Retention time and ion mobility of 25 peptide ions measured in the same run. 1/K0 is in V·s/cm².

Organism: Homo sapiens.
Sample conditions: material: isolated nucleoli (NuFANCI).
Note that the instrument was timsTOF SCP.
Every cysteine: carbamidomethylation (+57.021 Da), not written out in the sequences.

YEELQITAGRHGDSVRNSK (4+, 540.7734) RT 18.2 min; 1/K0 = 0.802
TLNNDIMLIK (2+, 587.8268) RT 38.8 min; 1/K0 = 0.911
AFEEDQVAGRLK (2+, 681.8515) RT 23.8 min; 1/K0 = 1.016
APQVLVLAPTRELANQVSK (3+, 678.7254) RT 41.2 min; 1/K0 = 0.888
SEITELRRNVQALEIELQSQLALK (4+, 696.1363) RT 60.2 min; 1/K0 = 0.909
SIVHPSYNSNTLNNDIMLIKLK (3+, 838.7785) RT 43.4 min; 1/K0 = 0.988
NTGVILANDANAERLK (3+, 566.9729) RT 27.2 min; 1/K0 = 0.855
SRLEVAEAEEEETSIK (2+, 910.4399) RT 26.0 min; 1/K0 = 1.100
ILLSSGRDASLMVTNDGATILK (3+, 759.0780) RT 43.3 min; 1/K0 = 1.038
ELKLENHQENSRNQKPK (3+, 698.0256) RT 11.1 min; 1/K0 = 0.875
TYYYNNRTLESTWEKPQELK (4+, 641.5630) RT 32.9 min; 1/K0 = 0.890
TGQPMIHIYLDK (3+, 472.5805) RT 34.8 min; 1/K0 = 0.786
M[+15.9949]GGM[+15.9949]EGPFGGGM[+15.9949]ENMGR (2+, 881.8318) RT 23.1 min; 1/K0 = 1.058
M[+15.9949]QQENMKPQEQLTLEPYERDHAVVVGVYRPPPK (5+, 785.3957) RT 34.5 min; 1/K0 = 1.002
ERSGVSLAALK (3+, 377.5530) RT 24.6 min; 1/K0 = 0.707
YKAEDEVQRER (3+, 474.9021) RT 11.5 min; 1/K0 = 0.761
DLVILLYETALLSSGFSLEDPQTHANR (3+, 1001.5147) RT 64.1 min; 1/K0 = 1.143
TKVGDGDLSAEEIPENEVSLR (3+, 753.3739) RT 34.4 min; 1/K0 = 0.895
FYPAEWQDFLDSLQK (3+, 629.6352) RT 60.0 min; 1/K0 = 0.875
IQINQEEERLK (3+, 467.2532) RT 21.2 min; 1/K0 = 0.753
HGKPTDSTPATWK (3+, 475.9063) RT 14.1 min; 1/K0 = 0.785
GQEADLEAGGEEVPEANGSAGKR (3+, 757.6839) RT 21.0 min; 1/K0 = 0.971
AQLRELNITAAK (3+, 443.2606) RT 25.9 min; 1/K0 = 0.782
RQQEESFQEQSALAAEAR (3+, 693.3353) RT 24.1 min; 1/K0 = 0.941
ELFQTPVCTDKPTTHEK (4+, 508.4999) RT 25.1 min; 1/K0 = 0.775